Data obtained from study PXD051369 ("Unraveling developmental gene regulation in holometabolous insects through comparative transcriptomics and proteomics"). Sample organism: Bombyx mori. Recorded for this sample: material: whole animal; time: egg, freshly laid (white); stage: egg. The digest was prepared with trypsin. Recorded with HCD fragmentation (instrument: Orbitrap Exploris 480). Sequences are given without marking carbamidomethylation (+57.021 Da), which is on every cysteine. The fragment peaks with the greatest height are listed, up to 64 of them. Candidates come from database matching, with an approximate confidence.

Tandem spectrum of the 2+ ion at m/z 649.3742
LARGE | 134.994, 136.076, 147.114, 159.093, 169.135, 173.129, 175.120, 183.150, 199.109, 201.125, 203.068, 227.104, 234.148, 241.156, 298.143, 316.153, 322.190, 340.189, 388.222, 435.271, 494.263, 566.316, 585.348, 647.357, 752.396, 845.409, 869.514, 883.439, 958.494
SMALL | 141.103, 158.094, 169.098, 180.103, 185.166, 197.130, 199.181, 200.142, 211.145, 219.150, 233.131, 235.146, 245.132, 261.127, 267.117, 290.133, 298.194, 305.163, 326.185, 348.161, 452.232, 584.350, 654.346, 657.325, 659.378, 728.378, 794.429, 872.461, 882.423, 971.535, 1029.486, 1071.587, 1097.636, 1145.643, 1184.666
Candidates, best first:
1. ISDLPLIEELR: almost certain, 99%
Mass error: +3.8 ppm | Protein match: DNA replication licensing factor MCM2 (A0A8R2QSX5) | Species: Bombyx mori | Order taken from the database: P5-L6, I7-L10
Peak assignments:
158.094	y(1)-NH3
173.129	a(2)
175.120	y(1)
201.125	b(2)
298.143	b(3)-H2O
316.153	b(3)
659.378	y(5)
869.514	y(7)
1097.636	y(9)
1184.666	y(10)